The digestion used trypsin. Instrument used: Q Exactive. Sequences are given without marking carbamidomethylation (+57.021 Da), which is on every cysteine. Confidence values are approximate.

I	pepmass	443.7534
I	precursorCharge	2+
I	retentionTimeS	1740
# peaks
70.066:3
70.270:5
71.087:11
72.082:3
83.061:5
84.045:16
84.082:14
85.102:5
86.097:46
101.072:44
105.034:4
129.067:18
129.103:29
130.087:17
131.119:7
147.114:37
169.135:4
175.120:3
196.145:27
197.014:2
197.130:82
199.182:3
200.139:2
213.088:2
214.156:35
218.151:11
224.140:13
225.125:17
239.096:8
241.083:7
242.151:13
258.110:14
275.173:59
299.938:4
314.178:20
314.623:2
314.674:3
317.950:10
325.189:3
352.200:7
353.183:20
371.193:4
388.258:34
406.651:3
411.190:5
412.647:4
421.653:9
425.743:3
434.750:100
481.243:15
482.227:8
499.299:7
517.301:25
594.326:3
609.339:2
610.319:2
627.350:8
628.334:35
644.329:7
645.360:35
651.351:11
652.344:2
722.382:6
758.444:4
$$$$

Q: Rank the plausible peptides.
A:
* QIQEIGAK - 99%

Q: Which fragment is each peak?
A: y1 = 147.114, y2 = 218.151, y3 = 275.173, y4 = 388.258, y5 = 517.301, y6 = 645.360, y7 = 758.444, b2 = 242.151, y1-H2O = 129.103, y1-NH3 = 130.087, y2-H2O = 200.139, y6-H2O = 627.350, y6-NH3 = 628.334, y6-H2O++ = 314.178, y6-NH3++ = 314.674, b2-H2O = 224.140, b2-NH3 = 225.125, b3-H2O = 352.200, b3-NH3 = 353.183, b4-H2O = 481.243, b4-NH3 = 482.227, b5-H2O = 594.326, b6-H2O = 651.351, b7-H2O = 722.382, a1 = 101.072, a2 = 214.156, precursor-H2O++ = 434.750, int GA = 129.067, int QE = 258.110, int IQE = 371.193, imm. E-H2O = 84.045, imm. K-NH3 = 84.082, imm. L/I = 86.097

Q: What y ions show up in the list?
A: y1, y2, y3, y4, y5, y6 and y7.